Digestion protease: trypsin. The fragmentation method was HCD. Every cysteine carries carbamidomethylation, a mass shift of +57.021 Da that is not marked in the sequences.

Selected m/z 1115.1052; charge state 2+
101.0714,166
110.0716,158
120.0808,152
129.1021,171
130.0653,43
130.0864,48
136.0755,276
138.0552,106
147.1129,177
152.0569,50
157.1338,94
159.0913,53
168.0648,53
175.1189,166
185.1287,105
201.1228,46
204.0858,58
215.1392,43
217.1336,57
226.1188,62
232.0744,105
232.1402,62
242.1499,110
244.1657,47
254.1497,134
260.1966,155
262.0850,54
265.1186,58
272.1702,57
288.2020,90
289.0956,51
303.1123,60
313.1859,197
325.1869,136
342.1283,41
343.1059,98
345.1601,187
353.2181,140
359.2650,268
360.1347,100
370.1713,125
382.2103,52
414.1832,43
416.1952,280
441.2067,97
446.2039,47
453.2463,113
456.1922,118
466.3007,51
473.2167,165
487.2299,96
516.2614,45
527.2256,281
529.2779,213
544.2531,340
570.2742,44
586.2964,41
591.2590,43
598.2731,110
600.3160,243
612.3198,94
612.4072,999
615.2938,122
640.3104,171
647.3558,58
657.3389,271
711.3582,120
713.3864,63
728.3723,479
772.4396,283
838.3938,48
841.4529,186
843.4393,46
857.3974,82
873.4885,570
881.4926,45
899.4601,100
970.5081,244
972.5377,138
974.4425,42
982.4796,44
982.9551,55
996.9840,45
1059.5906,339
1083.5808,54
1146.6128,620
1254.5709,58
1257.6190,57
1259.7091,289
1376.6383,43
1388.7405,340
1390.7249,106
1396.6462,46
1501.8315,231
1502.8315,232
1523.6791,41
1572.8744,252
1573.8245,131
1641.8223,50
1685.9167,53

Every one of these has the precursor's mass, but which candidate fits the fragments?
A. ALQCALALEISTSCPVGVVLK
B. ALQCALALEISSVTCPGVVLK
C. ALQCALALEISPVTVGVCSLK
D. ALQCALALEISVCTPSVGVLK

Final answer: B, ALQCALALEISSVTCPGVVLK.

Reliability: very strong
Annotation:
147.1129: y1 +K
260.1966: y2 +L
359.2650: y3 +V
612.4072: y6 +PGV
772.4396: y7 +C
873.4885: y8 +T
972.5377: y9 +V
1059.5906: y10 +S
1146.6128: y11 +S
1259.7091: y12 +I
1388.7405: y13 +E
1501.8315: y14 +L
1572.8744: y15 +A
185.1287: b2 +AL
313.1859: b3 +Q
473.2167: b4 +C
544.2531: b5 +A
657.3389: b6 +L
728.3723: b7 +A
841.4529: b8 +L
970.5081: b9 +E
1083.5808: b10 +I
129.1021: y1-H2O
130.0864: y1-NH3
456.1922: b4-NH3
527.2256: b5-NH3
640.3104: b6-NH3
711.3582: b7-NH3
157.1338: a2
516.2614: a5
201.1228: internal-IS
232.0744: internal-CA
242.1499: internal-LQ
254.1497: internal-PGV
262.0850: internal-TC
289.0956: internal-QC
345.1601: internal-CAL
353.2181: internal-PGVV
360.1347: internal-QCA
414.1832: internal-CPGV
416.1952: internal-CALA
466.3007: internal-PGVVL
101.0714: imm. Q
1502.8315: y14 iso1